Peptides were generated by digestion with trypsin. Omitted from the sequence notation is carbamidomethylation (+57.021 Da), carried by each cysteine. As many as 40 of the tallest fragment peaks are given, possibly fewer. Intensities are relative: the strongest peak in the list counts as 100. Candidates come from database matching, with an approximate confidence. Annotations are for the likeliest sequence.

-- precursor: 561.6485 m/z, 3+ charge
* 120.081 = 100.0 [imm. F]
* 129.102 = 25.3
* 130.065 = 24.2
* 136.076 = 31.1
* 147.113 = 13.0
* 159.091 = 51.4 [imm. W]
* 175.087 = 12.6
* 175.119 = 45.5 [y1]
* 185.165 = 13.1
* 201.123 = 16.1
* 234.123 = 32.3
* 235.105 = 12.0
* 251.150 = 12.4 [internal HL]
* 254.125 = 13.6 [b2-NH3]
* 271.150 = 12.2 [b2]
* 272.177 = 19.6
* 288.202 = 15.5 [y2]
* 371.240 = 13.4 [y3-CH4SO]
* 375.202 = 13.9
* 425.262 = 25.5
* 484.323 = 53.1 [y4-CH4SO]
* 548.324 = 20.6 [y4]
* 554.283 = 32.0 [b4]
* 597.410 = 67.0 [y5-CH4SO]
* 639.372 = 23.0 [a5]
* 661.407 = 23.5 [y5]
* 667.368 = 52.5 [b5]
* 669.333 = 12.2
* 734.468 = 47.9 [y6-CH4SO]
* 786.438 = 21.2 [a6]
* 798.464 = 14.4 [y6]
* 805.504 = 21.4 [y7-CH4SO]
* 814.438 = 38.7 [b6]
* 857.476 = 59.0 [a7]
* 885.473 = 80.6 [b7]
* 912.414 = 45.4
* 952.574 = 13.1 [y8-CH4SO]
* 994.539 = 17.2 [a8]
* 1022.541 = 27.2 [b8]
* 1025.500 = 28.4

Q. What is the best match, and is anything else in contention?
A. NRPWLFAHLLM[Oxidation]IR (confident, 99%)
Probably mixed in: NFLVWINEEDHIR (3+, m/z 562.29): b3 375.20, y3 425.26, y5 669.33, y7 912.41, y8 1025.50